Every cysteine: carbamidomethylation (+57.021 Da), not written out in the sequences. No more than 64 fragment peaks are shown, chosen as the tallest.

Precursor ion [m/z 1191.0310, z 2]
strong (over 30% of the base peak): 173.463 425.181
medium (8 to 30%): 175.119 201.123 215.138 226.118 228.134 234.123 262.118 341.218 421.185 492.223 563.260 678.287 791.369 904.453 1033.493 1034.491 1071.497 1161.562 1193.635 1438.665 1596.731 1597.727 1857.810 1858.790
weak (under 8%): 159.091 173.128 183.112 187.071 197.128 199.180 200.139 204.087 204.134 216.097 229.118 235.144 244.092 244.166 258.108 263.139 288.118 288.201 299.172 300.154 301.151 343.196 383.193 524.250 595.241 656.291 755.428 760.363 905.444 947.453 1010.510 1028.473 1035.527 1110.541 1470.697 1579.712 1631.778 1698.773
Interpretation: NFYVCTGTNYQEILDAAGGCK (secure)
Elemental formula: C102H153N27O35S2
Calculated monoisotopic mass: 2380.0464 Da
Explained intensity: 37%
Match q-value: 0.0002
Neutral mass: 2380.047 Da
Order not shown by the fragments: N1-F2, C5-T6, G7-T8, N9-Y10, G18-K21
Fragment ions: 234.123: a2+ | 258.108: int. DAA | 262.118: b2+ | 300.154: int. LDA | 421.185: y4+ | 425.181: b3+ | 492.223: y5+ | 524.250: b4+ | 563.260: y6+ | 678.287: y7+ | 791.369: y8+ | 904.453: y9+ | 1033.493: y10+ | 1034.491: y10+ 13C | 1161.562: y11+ | 1438.665: y13+ | 1579.712: y15-NH3+ | 1596.731: y15+ | 1597.727: y15+ 13C | 1857.810: y17+

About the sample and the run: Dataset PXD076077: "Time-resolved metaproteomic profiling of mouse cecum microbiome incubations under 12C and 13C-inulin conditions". For digestion, trypsin was used. Data were collected with HCD fragmentation on Orbitrap Fusion.